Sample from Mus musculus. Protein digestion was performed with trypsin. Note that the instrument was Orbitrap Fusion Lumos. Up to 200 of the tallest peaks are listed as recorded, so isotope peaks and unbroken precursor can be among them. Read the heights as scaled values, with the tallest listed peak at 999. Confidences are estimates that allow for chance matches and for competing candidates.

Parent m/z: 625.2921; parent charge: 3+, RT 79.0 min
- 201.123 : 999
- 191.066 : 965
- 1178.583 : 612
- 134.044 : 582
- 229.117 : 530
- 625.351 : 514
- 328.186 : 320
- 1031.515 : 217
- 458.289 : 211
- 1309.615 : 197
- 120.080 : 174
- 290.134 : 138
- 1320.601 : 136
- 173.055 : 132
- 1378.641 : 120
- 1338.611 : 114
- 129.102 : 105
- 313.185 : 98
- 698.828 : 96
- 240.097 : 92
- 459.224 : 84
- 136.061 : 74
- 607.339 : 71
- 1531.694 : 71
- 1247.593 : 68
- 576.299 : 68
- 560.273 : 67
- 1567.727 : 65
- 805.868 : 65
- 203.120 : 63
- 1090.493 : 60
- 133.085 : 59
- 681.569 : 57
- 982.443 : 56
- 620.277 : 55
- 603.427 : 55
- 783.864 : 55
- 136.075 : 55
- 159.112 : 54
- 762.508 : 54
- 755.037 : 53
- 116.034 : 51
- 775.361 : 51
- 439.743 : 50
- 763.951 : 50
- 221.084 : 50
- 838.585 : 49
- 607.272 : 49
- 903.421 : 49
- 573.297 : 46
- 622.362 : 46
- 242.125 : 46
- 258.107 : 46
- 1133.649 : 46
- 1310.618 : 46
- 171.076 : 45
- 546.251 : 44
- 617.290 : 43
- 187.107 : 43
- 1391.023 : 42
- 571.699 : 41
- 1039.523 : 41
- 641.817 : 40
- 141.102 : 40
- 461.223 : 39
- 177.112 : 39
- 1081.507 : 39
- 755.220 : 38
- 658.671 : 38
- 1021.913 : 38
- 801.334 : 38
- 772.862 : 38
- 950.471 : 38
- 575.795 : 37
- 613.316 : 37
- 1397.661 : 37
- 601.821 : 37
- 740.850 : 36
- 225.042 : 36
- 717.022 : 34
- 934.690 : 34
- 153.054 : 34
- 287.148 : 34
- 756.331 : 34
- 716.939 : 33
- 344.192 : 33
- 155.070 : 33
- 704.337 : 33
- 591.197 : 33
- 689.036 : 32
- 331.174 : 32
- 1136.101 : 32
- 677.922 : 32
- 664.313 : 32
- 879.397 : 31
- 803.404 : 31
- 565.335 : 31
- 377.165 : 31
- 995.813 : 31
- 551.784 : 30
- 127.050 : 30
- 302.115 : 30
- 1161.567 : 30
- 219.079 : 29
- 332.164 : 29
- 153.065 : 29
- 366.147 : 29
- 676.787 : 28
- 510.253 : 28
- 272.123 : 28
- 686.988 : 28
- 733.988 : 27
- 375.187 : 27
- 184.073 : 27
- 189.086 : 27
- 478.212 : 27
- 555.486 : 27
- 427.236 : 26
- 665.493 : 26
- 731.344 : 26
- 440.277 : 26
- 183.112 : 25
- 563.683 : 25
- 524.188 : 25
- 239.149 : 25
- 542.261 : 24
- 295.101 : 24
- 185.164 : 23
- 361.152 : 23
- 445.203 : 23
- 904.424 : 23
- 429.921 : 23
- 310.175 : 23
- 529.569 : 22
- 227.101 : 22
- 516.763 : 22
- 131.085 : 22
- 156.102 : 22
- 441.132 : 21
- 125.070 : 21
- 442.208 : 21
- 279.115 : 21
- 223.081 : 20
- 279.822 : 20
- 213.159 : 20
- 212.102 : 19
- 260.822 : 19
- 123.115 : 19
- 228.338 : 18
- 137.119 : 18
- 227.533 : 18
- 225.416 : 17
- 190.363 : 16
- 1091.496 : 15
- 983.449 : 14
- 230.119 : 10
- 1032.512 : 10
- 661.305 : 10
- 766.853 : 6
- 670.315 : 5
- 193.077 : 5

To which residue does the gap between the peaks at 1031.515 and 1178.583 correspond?
The gap is 147.068, which matches phenylalanine (F), residue mass 147.068.

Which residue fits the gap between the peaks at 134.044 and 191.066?
Spacing 57.022 -> glycine (G), residue mass 57.021.

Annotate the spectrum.
116.034 y1-H2O, 120.080 imm. F, 134.044 y1, 159.112 int. SV-CO, 171.076 int. ST-H2O, 173.055 y2-H2O, 185.164 int. IV-CO, 187.107 int. SV, 189.086 int. ST, 191.066 y2, 201.123 a2, 213.159 int. IV, 219.079 int. MS, 229.117 b2, 230.119 b2 M+1, 272.123 y3-H2O, 279.115 int. FM, 290.134 y3, 310.175 b3-H2O, 328.186 b3, 332.164 int. VMT, 344.192 int. SQK, 361.152 int. MTQ, 366.147 int. FMS, 375.187 int. STSV, 377.165 y4, 445.203 int. TQSQ, 459.224 b4, 478.212 y5, 542.261 b5-H2O, 560.273 b5, 670.315 b6-H2O, 698.828 b12²⁺, 775.361 b7, 783.864 b14-H2O²⁺, 903.421 b8, 904.424 b8 M+1, 1031.515 b9, 1032.512 b9 M+1, 1178.583 b10, 1309.615 b11, 1310.618 b11 M+1, 1378.641 b12-H2O

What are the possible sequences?
1) DIVMTQSQKFMSTSVGD (0.99)

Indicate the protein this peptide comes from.
Immunoglobulin kappa variable 6-13 (Igkv6-13, A0A0G2JGY3), residues 25 to 41; it is shared, with other genes numbering 3.

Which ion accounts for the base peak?
The ion observed at m/z 201.123 is a2. It represents the first 2 residues (DI), charge 1+, minus CO.

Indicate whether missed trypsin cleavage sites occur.
Yes; the enzyme missed 1, after K9.